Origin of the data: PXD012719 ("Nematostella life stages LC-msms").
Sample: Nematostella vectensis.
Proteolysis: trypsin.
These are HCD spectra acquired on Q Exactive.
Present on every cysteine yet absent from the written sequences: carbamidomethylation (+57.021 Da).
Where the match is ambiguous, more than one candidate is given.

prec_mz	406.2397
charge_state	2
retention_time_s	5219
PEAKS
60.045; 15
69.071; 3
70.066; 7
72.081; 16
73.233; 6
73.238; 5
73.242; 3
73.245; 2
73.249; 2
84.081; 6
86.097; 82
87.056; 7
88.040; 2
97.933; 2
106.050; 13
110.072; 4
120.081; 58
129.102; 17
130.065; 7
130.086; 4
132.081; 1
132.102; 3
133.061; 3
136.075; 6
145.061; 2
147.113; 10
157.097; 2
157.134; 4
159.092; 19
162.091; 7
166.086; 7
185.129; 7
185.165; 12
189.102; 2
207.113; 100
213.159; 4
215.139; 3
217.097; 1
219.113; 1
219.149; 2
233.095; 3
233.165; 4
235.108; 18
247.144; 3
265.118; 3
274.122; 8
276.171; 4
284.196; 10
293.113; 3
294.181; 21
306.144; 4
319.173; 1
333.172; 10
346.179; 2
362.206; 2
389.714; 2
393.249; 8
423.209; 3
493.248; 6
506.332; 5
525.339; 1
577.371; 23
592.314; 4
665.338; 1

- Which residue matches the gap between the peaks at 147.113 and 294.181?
  Subtraction gives 147.068, which matches the residue mass of phenylalanine (F) (147.068).

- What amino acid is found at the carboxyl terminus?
  K = lysine.

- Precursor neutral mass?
  Result 810.465 Da; calc: (m/z − 1.00728) × 2.

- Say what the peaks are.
  207.11 a2; 86.10 immonium L/I; 120.08 immonium F; 577.37 y5; 294.18 y2; 235.11 b2; 129.10 y1-H2O; 72.08 immonium V; 60.05 a1; 185.17 int LV-CO; 147.11 y1; 284.20 int ALV; 393.25 y3; 185.13 int AL; 84.08 immonium K-NH3; 506.33 y4; 276.17 y2-H2O; 157.13 int AL-CO; 213.16 int LV; 306.14 b3; 130.09 y1-NH3; 247.14 int VF; 219.15 int VF-CO; 217.10 b2-H2O; 219.11 int FA

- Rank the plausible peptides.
  SFALVFK
Match probability: 0.99

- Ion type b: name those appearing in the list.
  b2 and b3.

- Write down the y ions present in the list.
  y1, y2, y3, y4 and y5.

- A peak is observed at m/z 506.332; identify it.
  m/z 506.332: y4, the last 4 residues (LVFK), charge 1+.

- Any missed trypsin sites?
  Count: 0.